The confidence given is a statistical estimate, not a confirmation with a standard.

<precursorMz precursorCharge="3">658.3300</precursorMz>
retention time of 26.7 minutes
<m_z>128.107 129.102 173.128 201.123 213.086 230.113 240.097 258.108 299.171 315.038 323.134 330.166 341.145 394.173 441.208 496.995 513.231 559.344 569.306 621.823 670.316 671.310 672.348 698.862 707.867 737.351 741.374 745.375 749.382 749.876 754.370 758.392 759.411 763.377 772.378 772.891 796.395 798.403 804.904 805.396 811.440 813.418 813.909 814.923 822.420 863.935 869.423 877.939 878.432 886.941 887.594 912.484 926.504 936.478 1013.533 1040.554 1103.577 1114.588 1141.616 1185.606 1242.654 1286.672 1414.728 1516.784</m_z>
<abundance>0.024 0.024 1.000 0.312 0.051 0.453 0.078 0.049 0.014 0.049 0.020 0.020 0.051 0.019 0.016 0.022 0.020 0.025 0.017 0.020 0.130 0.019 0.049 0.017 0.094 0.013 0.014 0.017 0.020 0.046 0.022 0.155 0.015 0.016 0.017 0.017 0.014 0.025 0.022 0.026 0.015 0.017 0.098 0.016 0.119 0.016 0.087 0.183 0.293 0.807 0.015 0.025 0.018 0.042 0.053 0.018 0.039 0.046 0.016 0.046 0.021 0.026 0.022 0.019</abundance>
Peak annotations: 173.128 -> a2; 201.123 -> b2; 213.086 -> y2-NH3; 230.113 -> y2; 240.097 -> EQ-H2O internal; 258.108 -> EQ internal; 330.166 -> b3; 441.208 -> PGQGT internal; 621.823 -> y12^2; 670.316 -> y7; 672.348 -> y13^2; 698.862 -> y14-H2O^2; 707.867 -> y14^2; 749.382 -> y15-H2O^2; 749.876 -> y15-NH3^2; 758.392 -> y15^2; 798.403 -> y8; 813.909 -> y16-NH3^2; 822.420 -> y16^2; 863.935 -> b17-NH3^2; 877.939 -> y17-H2O^2; 878.432 -> y17-NH3^2; 886.941 -> y17^2; 926.504 -> y9; 936.478 -> y18^2; 1040.554 -> y10; 1242.654 -> y12; 1414.728 -> y14
Candidate: TVEQTATTTNKKPGQGTPN [90%]
Chemical formula: C81H137N25O32
Calculated mass: 1971.9861 Da
Error: -9.1 ppm
Explained intensity: 82%
Bond coverage: 12 of 18
Protein: U2 small nuclear ribonucleoprotein B'' (SNRPB2, P08579)
Taxon: Homo sapiens
Measured neutral mass: 1971.968 Da
Residues the ladder does not order: P13-T17, P18-N19

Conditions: Source organism: Homo sapiens. Note that fragmentation was by HCD.